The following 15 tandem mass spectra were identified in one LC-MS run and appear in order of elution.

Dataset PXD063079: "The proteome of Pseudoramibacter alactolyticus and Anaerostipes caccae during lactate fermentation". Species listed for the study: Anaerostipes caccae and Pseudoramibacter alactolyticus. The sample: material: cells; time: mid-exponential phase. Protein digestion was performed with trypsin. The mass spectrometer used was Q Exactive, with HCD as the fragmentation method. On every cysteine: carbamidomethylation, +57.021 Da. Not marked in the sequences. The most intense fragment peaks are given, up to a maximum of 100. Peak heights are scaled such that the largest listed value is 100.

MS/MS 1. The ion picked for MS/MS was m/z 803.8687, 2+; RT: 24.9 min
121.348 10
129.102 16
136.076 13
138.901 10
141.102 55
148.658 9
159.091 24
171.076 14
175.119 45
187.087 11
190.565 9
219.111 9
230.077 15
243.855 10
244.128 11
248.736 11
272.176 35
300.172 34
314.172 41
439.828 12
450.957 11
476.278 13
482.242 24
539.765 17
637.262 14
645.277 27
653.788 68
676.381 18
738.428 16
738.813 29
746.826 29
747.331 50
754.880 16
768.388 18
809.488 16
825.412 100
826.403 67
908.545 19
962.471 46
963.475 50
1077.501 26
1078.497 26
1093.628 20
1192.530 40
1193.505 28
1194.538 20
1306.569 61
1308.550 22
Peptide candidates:
1) LWNDDHGYESTLR selected as M+1 (0.99)
Theoretical neutral mass: 1604.7219 Da | Taxon: Anaerostipes caccae
Fragment assignments: 175.119 -> y1; 476.278 -> y4; 768.388 -> y6; 825.412 -> y7; 962.471 -> y8; 1077.501 -> y9; 1192.530 -> y10; 1306.569 -> y11; 653.788 -> y11++; 746.826 -> y12++; 300.172 -> b2; 645.277 -> y11-NH3++; 272.176 -> a2; 230.077 -> internal-ND; 136.076 -> imm Y; 159.091 -> imm W; 747.331 -> y12++ iso1; 963.475 -> y8 iso1; 1078.497 -> y9 iso1

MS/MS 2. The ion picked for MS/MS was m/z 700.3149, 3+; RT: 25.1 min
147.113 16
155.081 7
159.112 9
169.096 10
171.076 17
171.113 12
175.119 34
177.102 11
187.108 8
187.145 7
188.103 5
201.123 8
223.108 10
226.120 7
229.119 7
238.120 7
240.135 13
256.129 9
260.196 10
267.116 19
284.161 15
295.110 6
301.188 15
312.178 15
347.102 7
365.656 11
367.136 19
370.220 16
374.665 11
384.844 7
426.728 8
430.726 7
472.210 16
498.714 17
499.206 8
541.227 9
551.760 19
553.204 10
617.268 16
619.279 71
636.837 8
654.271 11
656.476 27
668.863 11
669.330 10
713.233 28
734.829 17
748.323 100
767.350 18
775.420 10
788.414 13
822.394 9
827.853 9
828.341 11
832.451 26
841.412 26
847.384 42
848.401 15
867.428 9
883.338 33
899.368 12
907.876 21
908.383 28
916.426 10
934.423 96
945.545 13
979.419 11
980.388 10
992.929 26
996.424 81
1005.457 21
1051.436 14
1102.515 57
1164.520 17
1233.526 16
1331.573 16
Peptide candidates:
1) LGICGEHGGDPASVEFCHR selected as M+1 (0.99)
Theoretical neutral mass: 2096.9156 Da | Taxon: Anaerostipes caccae
Fragment assignments: 175.119 -> y1; 312.178 -> y2; 472.210 -> y3; 619.279 -> y4; 748.323 -> y5; 374.665 -> y5++; 847.384 -> y6; 934.423 -> y7; 1005.457 -> y8; 1102.515 -> y9; 551.760 -> y9++; 1331.573 -> y12; 734.829 -> y13++; 827.853 -> y15++; 907.876 -> y16++; 992.929 -> y18++; 171.113 -> b2; 767.350 -> b7; 996.424 -> b10; 498.714 -> b10++; 1164.520 -> b12; 365.656 -> y5-H2O++; 916.426 -> y7-H2O; 899.368 -> y16-NH3++; 1233.526 -> b13-H2O; 617.268 -> b13-H2O++; 159.112 -> internal-SV-CO; 169.096 -> internal-PA; 187.108 -> internal-SV; 201.123 -> internal-VE-CO; 229.119 -> internal-VE; 238.120 -> internal-PAS-H2O; 256.129 -> internal-PAS; 347.102 -> internal-CGE; 367.136 -> internal-HGGD; 908.383 -> y16++ iso1

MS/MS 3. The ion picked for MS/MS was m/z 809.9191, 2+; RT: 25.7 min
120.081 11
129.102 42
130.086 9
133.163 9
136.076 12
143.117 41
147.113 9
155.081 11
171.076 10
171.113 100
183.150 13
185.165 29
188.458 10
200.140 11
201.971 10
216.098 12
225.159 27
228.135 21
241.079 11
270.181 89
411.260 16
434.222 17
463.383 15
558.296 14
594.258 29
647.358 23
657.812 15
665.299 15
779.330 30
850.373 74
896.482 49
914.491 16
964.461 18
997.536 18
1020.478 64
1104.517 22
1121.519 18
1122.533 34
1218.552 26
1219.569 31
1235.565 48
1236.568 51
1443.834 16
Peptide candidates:
1) AVVINTGIANACTGEK selected as M+1 (0.99)
Theoretical neutral mass: 1616.8192 Da | Taxon: Anaerostipes caccae
Fragment assignments: 147.113 -> y1; 434.222 -> y4; 594.258 -> y5; 665.299 -> y6; 779.330 -> y7; 850.373 -> y8; 1020.478 -> y10; 1121.519 -> y11; 1235.565 -> y12; 171.113 -> b2; 270.181 -> b3; 129.102 -> y1-H2O; 130.086 -> y1-NH3; 1104.517 -> y11-NH3; 1218.552 -> y12-NH3; 143.117 -> a2; 200.140 -> internal-IN-CO; 216.098 -> internal-NT; 228.135 -> internal-IN; 1122.533 -> y11 iso1; 1236.568 -> y12 iso1

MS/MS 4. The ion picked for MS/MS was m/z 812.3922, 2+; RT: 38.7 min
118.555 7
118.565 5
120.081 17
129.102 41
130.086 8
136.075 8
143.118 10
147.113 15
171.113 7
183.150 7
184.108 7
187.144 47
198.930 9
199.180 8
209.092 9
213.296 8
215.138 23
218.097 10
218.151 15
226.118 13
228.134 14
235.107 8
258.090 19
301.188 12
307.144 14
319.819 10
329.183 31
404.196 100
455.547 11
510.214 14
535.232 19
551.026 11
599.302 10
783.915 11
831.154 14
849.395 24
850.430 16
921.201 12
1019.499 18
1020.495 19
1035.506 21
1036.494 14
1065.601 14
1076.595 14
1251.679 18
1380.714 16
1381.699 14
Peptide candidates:
1) TLNM(+15.99)QGLNVTMPCK selected as M+1 (0.99)
Theoretical neutral mass: 1621.7626 Da | Taxon: Anaerostipes caccae
Fragment assignments: 147.113 -> y1; 307.144 -> y2; 404.196 -> y3; 535.232 -> y4; 849.395 -> y7; 1019.499 -> y9; 215.138 -> b2; 329.183 -> b3; 129.102 -> y1-H2O; 130.086 -> y1-NH3; 187.144 -> a2; 301.188 -> a3; 143.118 -> internal-GL-CO; 171.113 -> internal-GL; 228.134 -> internal-LN; 258.090 -> internal-PC; 1020.495 -> y9 iso1

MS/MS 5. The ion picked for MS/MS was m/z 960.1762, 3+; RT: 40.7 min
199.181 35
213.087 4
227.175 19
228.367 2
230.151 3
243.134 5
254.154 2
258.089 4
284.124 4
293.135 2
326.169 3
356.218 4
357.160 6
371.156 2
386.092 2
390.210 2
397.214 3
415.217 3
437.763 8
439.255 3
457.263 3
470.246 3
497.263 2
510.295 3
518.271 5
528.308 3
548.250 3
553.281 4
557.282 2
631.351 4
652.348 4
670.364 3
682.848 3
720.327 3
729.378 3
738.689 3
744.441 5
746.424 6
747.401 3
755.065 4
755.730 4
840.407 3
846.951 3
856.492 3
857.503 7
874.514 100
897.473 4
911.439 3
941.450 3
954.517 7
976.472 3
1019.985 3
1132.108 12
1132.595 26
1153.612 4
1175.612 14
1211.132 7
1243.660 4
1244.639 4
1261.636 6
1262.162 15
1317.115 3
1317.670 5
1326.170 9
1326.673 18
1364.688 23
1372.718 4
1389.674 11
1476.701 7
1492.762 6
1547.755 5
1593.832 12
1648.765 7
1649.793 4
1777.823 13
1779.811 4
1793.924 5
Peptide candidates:
1) LIETASPCVLTVTKPDYDPRYPTIK selected as M+1 (0.90)
Theoretical neutral mass: 2876.4994 Da | Taxon: Anaerostipes caccae
Fragment assignments: 874.514 -> y7; 437.763 -> y7++; 1364.688 -> y11; 682.848 -> y11++; 1492.762 -> y12; 1593.832 -> y13; 846.951 -> y14++; 1793.924 -> y15; 897.473 -> y15++; 1132.108 -> y19++; 1175.612 -> y20++; 1211.132 -> y21++; 1261.636 -> y22++; 1326.170 -> y23++; 227.175 -> b2; 356.218 -> b3; 457.263 -> b4; 528.308 -> b5; 856.492 -> y7-H2O; 857.503 -> y7-NH3; 1317.670 -> y23-NH3++; 439.255 -> b4-H2O; 510.295 -> b5-H2O; 199.181 -> a2; 213.087 -> internal-PD; 230.151 -> internal-TK; 243.134 -> internal-IE; 258.089 -> internal-PC; 357.160 -> internal-PCV; 415.217 -> internal-IETA; 470.246 -> internal-PCVL; 518.271 -> internal-RYPT; 670.364 -> internal-PCVLTV; 1326.673 -> y23++ iso1

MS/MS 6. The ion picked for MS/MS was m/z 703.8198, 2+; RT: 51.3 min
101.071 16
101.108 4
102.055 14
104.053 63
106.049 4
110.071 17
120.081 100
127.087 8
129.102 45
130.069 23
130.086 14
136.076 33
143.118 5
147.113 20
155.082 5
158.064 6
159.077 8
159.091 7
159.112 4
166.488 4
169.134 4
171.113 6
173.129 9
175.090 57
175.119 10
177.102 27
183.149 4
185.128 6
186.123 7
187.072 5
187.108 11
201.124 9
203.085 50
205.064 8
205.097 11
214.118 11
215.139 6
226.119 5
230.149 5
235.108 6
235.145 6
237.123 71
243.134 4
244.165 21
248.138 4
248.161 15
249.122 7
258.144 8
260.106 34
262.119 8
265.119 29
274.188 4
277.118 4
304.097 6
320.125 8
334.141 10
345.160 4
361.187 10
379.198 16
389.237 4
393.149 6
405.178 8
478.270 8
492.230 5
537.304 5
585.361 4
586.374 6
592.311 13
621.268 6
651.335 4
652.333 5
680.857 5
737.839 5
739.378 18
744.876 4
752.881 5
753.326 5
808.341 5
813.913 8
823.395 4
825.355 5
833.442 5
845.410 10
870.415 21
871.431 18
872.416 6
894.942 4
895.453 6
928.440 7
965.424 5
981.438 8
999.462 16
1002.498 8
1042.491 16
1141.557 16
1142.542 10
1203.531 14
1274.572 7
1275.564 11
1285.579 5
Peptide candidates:
1) MAGFEMFNVMTK selected as M+1 (0.99)
Theoretical neutral mass: 1404.6240 Da | Taxon: Anaerostipes caccae
Fragment assignments: 147.113 -> y1; 248.161 -> y2; 379.198 -> y3; 478.270 -> y4; 592.311 -> y5; 739.378 -> y6; 870.415 -> y7; 999.462 -> y8; 1203.531 -> y10; 1274.572 -> y11; 203.085 -> b2; 260.106 -> b3; 129.102 -> y1-H2O; 130.086 -> y1-NH3; 230.149 -> y2-H2O; 361.187 -> y3-H2O; 981.438 -> y8-H2O; 175.090 -> a2; 334.141 -> internal-GFE; 345.160 -> internal-NVM; 405.178 -> internal-AGFE; 492.230 -> internal-MFNV; 101.108 -> imm K; 102.055 -> imm E; 104.053 -> imm M; 120.081 -> imm F; 1275.564 -> y11 iso1

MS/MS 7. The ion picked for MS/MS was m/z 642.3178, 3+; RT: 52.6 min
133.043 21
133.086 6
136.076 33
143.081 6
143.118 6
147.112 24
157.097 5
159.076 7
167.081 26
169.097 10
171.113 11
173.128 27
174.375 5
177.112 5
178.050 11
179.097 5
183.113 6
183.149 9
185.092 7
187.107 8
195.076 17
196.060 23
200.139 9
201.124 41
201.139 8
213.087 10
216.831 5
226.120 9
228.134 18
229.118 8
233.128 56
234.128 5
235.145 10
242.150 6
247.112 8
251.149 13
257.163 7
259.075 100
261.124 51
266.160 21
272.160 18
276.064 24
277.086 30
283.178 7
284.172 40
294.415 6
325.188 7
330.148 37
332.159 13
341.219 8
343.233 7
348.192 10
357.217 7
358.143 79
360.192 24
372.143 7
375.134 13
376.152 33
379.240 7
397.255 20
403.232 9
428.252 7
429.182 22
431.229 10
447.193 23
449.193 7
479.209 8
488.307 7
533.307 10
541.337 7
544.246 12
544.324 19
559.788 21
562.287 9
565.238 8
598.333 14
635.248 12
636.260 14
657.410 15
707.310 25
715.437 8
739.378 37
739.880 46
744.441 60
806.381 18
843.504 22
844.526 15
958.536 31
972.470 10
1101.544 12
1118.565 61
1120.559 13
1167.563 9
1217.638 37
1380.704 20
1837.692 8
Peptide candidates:
1) EM(+15.99)VAPYVCDVSLFLHK selected as M+1 (0.99)
Theoretical neutral mass: 1922.9270 Da | Taxon: Anaerostipes caccae
Fragment assignments: 147.112 -> y1; 284.172 -> y2; 397.255 -> y3; 544.324 -> y4; 657.410 -> y5; 744.441 -> y6; 843.504 -> y7; 958.536 -> y8; 1118.565 -> y9; 559.788 -> y9++; 1217.638 -> y10; 1380.704 -> y11; 739.378 -> y12++; 277.086 -> b2; 376.152 -> b3; 447.193 -> b4; 544.246 -> b5; 707.310 -> b6; 806.381 -> b7; 266.160 -> y2-H2O; 1101.544 -> y9-NH3; 213.087 -> b2-CH4SO; 259.075 -> b2-H2O; 358.143 -> b3-H2O; 429.182 -> b4-H2O; 143.118 -> internal-VA-CO; 169.097 -> internal-AP; 171.113 -> internal-VA; 173.128 -> internal-SL-CO; 183.113 -> internal-SL-H2O; 187.107 -> internal-VS; 201.124 -> internal-SL; 233.128 -> internal-PY-CO; 247.112 -> internal-M(+15.99)V; 251.149 -> internal-LH; 261.124 -> internal-PY; 276.064 -> internal-CD; 332.159 -> internal-APY; 348.192 -> internal-SLF; 360.192 -> internal-PYV; 375.134 -> internal-VCD; 431.229 -> internal-VAPY; 635.248 -> internal-PYVCD; 133.043 -> imm C(cam); 136.076 -> imm Y; 739.880 -> y12++ iso1

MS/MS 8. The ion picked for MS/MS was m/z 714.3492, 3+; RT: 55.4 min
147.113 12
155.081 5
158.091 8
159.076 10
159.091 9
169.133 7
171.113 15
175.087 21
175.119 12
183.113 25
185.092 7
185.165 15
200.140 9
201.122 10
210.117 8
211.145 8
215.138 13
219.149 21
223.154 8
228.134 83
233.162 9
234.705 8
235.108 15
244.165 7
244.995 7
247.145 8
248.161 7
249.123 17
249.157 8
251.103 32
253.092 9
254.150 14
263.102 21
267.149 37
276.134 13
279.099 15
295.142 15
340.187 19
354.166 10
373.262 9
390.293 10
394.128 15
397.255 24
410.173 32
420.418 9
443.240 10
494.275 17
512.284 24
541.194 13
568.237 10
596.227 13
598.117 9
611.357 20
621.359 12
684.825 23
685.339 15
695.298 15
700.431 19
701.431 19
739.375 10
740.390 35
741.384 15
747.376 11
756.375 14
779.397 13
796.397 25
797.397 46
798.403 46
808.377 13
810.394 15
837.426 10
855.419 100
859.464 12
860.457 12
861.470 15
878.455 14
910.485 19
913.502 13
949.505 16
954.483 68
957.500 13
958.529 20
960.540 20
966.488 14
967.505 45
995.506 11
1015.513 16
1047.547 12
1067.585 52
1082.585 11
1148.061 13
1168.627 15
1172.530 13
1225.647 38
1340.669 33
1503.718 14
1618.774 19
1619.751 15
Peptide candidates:
1) GAVFFDYDGTLVDEVDHIK selected as M+1 (0.99)
Theoretical neutral mass: 2139.0161 Da | Taxon: Anaerostipes caccae
Fragment assignments: 147.113 -> y1; 397.255 -> y3; 512.284 -> y4; 611.357 -> y5; 740.390 -> y6; 855.419 -> y7; 954.483 -> y8; 1067.585 -> y9; 1168.627 -> y10; 1225.647 -> y11; 1340.669 -> y12; 1503.718 -> y13; 1618.774 -> y14; 228.134 -> b3; 494.275 -> y4-H2O; 837.426 -> y7-H2O; 200.140 -> a3; 410.173 -> internal-FFD; 541.194 -> internal-FDYD

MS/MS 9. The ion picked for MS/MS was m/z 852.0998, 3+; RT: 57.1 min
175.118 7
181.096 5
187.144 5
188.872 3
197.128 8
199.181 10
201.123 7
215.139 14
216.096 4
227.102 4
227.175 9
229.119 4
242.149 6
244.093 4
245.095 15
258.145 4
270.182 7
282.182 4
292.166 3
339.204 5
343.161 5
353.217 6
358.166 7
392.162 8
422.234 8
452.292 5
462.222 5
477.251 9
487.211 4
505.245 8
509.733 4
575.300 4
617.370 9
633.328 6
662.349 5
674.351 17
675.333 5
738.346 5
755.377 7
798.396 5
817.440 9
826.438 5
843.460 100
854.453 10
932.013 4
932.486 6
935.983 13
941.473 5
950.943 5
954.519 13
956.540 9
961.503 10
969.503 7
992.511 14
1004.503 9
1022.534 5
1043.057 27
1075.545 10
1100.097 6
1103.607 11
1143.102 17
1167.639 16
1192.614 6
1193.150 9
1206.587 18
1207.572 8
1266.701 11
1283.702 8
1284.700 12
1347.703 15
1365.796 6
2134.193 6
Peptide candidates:
1) FKETGVENVAMPM(+15.99)FIPESLLER selected as M+1 (0.85)
2) FKETGVENVAMP(+15.99)MFIPESLLER selected as M+1 (0.05)
Theoretical neutral mass: 2552.2655 Da | Taxon: Anaerostipes caccae
Fragment assignments for the first candidate: 175.118 -> y1; 617.370 -> y5; 843.460 -> y7; 422.234 -> y7++; 956.540 -> y8; 1103.607 -> y9; 1347.703 -> y11; 674.351 -> y11++; 662.349 -> b6; 1004.503 -> b9; 1075.545 -> b10; 1206.587 -> b11; 826.438 -> y7-NH3; 1283.702 -> y11-CH4SO; 258.145 -> internal-TGV; 343.161 -> internal-VEN; 392.162 -> internal-PM(+15.99)F; 505.245 -> internal-PM(+15.99)FI; 1284.700 -> y11-CH4SO iso1

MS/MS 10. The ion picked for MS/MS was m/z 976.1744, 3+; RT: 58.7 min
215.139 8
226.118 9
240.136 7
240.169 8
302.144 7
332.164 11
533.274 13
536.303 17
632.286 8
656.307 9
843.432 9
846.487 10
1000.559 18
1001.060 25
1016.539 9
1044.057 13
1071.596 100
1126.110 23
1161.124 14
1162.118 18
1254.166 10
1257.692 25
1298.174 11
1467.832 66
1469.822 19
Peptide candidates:
1) LAM(+15.99)SWAYSPSYGKPLSVPQGVIGLMTR selected as M+1 (0.90)
Theoretical neutral mass: 2924.4929 Da | Taxon: Anaerostipes caccae
Fragment assignments: 846.487 -> y8; 1071.596 -> y10; 536.303 -> y10++; 1257.692 -> y12; 1467.832 -> y14; 1000.559 -> y19++; 1044.057 -> y20++; 1161.124 -> y22++; 1254.166 -> y23++; 332.164 -> b3; 226.118 -> internal-PQ; 533.274 -> internal-PSYGK; 1001.060 -> y19++ iso1

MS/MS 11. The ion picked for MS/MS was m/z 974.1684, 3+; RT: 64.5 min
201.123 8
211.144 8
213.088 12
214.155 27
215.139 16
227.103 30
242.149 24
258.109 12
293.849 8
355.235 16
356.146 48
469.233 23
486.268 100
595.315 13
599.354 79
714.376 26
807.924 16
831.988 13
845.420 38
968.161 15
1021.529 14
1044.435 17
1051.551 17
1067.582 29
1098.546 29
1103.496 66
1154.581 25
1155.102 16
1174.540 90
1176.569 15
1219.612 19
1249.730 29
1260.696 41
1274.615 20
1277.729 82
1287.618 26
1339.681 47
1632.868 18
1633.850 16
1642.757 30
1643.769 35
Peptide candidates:
1) QLLQELGREPLPEEIAEEMDIPVDR selected as M+1 (0.99)
Theoretical neutral mass: 2918.4695 Da | Taxon: Anaerostipes caccae
Fragment assignments: 486.268 -> y4; 599.354 -> y5; 714.376 -> y6; 845.420 -> y7; 1103.496 -> y9; 1174.540 -> y10; 1287.618 -> y11; 1642.757 -> y14; 1154.581 -> y20++; 1339.681 -> y23++; 242.149 -> b2; 355.235 -> b3; 1067.582 -> b9; 1277.729 -> b11; 1632.868 -> b14; 469.233 -> y4-NH3; 1274.615 -> y22-NH3++; 595.315 -> b5-NH3; 1260.696 -> b11-NH3; 807.924 -> b14-H2O++; 214.155 -> a2; 1249.730 -> a11; 968.161 -> p-NH3+++; 211.144 -> internal-PL; 227.103 -> internal-EP; 258.109 -> internal-QE; 356.146 -> internal-PEE; 1643.769 -> y14 iso1

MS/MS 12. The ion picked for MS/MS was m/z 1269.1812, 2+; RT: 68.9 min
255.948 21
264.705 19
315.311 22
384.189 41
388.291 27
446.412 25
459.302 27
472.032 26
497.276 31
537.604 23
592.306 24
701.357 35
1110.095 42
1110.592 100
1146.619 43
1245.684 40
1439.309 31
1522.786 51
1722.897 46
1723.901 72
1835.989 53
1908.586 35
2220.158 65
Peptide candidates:
1) GFIPASQLSLNYVEDLNTWLKK selected as M+1 (0.90)
Theoretical neutral mass: 2535.3373 Da | Taxon: Anaerostipes caccae
Fragment assignments: 388.291 -> y3; 1146.619 -> y9; 1245.684 -> y10; 1522.786 -> y12; 1722.897 -> y14; 1835.989 -> y15; 1110.095 -> y19++; 701.357 -> b7; 1110.592 -> b11-H2O; 384.189 -> internal-PASQ; 1723.901 -> y14 iso1

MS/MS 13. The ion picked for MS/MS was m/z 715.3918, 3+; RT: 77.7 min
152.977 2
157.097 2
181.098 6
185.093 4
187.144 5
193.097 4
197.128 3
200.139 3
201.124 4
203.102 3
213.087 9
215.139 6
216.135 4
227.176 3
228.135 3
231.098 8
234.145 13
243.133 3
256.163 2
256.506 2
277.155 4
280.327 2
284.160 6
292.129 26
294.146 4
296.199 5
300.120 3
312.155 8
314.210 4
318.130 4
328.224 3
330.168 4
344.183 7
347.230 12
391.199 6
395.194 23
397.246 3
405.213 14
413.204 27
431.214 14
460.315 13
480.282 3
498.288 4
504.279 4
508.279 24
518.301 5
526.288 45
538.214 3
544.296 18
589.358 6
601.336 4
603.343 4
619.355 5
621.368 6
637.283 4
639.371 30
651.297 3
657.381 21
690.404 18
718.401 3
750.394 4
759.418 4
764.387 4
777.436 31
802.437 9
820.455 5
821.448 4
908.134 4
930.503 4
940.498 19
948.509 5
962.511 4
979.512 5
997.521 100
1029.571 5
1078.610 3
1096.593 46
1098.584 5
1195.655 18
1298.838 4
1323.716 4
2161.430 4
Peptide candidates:
1) ETVTIIYQVVGYSTELLSK selected as M+1 (0.99)
Theoretical neutral mass: 2142.1460 Da | Taxon: Anaerostipes caccae
Fragment assignments: 234.145 -> y2; 347.230 -> y3; 460.315 -> y4; 589.358 -> y5; 690.404 -> y6; 777.436 -> y7; 940.498 -> y8; 997.521 -> y9; 1096.593 -> y10; 1195.655 -> y11; 1323.716 -> y12; 231.098 -> b2; 330.168 -> b3; 431.214 -> b4; 544.296 -> b5; 657.381 -> b6; 820.455 -> b7; 948.509 -> b8; 216.135 -> y2-H2O; 759.418 -> y7-H2O; 979.512 -> y9-H2O; 213.087 -> b2-H2O; 312.155 -> b3-H2O; 413.204 -> b4-H2O; 526.288 -> b5-H2O; 639.371 -> b6-H2O; 802.437 -> b7-H2O; 930.503 -> b8-H2O; 1029.571 -> b9-H2O; 203.102 -> a2; 157.097 -> internal-VG; 187.144 -> internal-TI-CO; 197.128 -> internal-TI-H2O; 200.139 -> internal-QV-CO; 201.124 -> internal-TV; 215.139 -> internal-TI; 227.176 -> internal-II; 228.135 -> internal-QV; 243.133 -> internal-EL; 277.155 -> internal-IY; 292.129 -> internal-YQ; 296.199 -> internal-VTI-H2O; 300.120 -> internal-STE-H2O; 314.210 -> internal-VTI; 318.130 -> internal-STE; 328.224 -> internal-TII; 344.183 -> internal-TEL; 391.199 -> internal-YQV; 405.213 -> internal-IYQ; 504.279 -> internal-IYQV; 518.301 -> internal-IIYQ

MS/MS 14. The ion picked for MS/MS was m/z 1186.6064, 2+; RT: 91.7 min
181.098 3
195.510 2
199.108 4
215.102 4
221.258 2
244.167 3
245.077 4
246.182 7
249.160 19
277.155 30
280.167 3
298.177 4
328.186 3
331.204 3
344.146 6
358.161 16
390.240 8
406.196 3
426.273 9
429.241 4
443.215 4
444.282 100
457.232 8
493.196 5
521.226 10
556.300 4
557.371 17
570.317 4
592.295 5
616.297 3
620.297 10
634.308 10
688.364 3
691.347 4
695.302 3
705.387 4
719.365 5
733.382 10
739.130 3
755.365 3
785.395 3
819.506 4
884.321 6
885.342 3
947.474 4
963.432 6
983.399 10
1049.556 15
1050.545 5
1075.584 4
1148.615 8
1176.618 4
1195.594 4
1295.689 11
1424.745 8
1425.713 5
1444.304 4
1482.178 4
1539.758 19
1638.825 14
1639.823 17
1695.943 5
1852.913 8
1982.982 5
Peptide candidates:
1) LYIEDVVDEFVDDYVIPTVK selected as M+1 (0.99)
Theoretical neutral mass: 2370.1883 Da | Taxon: Anaerostipes caccae
Fragment assignments: 246.182 -> y2; 444.282 -> y4; 557.371 -> y5; 819.506 -> y7; 1049.556 -> y9; 1148.615 -> y10; 1295.689 -> y11; 1424.745 -> y12; 1539.758 -> y13; 1638.825 -> y14; 1852.913 -> y16; 277.155 -> b2; 390.240 -> b3; 634.308 -> b5; 733.382 -> b6; 947.474 -> b8; 426.273 -> y4-H2O; 616.297 -> b5-H2O; 249.160 -> a2; 705.387 -> a6; 181.098 -> internal-PT-H2O; 199.108 -> internal-PT; 215.102 -> internal-DV; 245.077 -> internal-ED; 280.167 -> internal-PTV-H2O; 298.177 -> internal-PTV; 344.146 -> internal-EDV; 358.161 -> internal-IED; 406.196 -> internal-YIE; 443.215 -> internal-EDVV; 457.232 -> internal-IEDV; 493.196 -> internal-VDDY; 521.226 -> internal-YIED; 1639.823 -> y14 iso1

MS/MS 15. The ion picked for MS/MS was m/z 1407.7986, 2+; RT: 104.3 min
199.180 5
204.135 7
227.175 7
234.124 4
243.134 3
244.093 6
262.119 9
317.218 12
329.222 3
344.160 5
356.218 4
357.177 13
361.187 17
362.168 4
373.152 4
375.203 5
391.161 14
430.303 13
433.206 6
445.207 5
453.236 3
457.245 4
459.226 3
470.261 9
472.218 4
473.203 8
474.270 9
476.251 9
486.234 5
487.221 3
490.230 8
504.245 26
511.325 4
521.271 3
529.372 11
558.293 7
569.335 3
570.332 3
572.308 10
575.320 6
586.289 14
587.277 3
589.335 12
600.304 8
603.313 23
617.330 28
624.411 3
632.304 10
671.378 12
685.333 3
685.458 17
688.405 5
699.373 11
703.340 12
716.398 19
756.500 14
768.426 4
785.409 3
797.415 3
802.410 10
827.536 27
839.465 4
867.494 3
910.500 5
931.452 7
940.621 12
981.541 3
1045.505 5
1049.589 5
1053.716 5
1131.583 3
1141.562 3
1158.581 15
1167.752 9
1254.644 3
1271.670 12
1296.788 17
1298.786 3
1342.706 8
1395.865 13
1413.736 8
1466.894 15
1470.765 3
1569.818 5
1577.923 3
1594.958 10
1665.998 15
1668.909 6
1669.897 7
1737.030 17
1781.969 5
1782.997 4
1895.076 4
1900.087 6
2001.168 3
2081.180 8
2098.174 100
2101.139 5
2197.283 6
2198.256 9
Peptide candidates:
1) ILENFVPTYAAQAVENLIAAGVVIIGK selected as M+1 (0.99)
Theoretical neutral mass: 2812.5739 Da | Taxon: Anaerostipes caccae
Fragment assignments: 204.135 -> y2; 317.218 -> y3; 430.303 -> y4; 529.372 -> y5; 685.458 -> y7; 756.500 -> y8; 827.536 -> y9; 940.621 -> y10; 1053.716 -> y11; 1167.752 -> y12; 1296.788 -> y13; 1395.865 -> y14; 1466.894 -> y15; 1594.958 -> y16; 1665.998 -> y17; 1737.030 -> y18; 1900.087 -> y19; 2098.174 -> y21; 1049.589 -> y21++; 2197.283 -> y22; 227.175 -> b2; 356.218 -> b3; 470.261 -> b4; 617.330 -> b5; 716.398 -> b6; 1577.923 -> y16-NH3; 2081.180 -> y21-NH3; 453.236 -> b4-NH3; 600.304 -> b5-NH3; 699.373 -> b6-NH3; 1131.583 -> b10-NH3; 199.180 -> a2; 589.335 -> a5; 688.405 -> a6; 234.124 -> internal-NF-CO; 243.134 -> internal-LE; 244.093 -> internal-EN; 262.119 -> internal-NF; 357.177 -> internal-LEN; 361.187 -> internal-NFV; 373.152 -> internal-ENF-H2O; 391.161 -> internal-ENF; 433.206 -> internal-PTYA; 490.230 -> internal-ENFV; 504.245 -> internal-LENF; 632.304 -> internal-PTYAAQ